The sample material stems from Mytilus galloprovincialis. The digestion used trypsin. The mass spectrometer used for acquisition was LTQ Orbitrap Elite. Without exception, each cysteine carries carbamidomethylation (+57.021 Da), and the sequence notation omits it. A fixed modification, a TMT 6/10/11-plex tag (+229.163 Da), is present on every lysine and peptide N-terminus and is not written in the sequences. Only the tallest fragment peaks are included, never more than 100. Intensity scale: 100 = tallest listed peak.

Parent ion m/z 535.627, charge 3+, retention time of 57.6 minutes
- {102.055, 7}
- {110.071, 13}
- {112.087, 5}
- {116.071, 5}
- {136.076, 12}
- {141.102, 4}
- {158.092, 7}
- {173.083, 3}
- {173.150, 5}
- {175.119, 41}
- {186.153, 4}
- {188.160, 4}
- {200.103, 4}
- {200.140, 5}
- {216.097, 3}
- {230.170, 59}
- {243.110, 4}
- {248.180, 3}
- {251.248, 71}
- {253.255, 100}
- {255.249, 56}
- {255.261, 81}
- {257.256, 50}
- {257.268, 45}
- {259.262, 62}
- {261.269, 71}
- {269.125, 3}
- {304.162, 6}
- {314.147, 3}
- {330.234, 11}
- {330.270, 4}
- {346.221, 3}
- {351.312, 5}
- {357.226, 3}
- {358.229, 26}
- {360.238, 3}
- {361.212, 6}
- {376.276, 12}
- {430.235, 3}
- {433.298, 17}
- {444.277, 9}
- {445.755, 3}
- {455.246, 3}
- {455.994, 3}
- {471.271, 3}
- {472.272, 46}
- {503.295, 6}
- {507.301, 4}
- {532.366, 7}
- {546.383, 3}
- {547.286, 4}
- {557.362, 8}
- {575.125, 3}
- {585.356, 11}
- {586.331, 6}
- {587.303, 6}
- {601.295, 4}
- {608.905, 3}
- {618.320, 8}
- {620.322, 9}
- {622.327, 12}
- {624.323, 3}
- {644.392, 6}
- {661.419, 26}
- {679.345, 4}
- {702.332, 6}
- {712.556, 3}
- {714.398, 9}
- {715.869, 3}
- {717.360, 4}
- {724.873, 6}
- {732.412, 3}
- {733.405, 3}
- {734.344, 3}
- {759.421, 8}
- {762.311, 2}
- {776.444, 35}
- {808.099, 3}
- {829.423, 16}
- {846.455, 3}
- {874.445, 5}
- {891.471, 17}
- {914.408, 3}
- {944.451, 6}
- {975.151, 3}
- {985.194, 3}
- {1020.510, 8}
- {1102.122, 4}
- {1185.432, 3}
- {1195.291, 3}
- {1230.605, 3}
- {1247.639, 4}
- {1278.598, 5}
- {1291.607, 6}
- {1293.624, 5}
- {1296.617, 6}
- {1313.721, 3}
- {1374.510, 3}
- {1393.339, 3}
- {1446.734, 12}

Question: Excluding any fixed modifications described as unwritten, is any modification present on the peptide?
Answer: Yes. Mods: deamidation on N5.

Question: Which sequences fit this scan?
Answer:
* QNIEN[Deamidated]DKER | almost certain, 99%

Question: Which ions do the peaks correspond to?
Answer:
230.170	intact tag
472.272	b(2)+
175.119	y(1)+
776.444	y(4)+
358.229	b(1)+
661.419	y(3)+
891.471	y(5)+
829.423	b(5)+
330.234	a(1)+
585.356	b(3)+
444.277	a(2)+
714.398	b(4)+
557.362	a(3)+
759.421	y(4)-NH3+
1020.510	y(6)+
102.055	Imm-E
158.092	y(1)-NH3+
644.392	y(3)-NH3+
944.451	b(6)+
304.162	y(2)+
112.087	Imm-R-NH3
874.445	y(5)-NH3+
717.360	internal EN[Deamidated]DK
1247.639	y(8)+
1230.605	y(8)-NH3+
715.869	b(8)++
624.323	y(8)++
455.246	b(2)-NH3+

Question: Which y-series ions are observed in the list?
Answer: y1, y2, y3, y4, y5, y6 and y8.

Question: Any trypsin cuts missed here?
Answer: Total missed: 1 (after K7).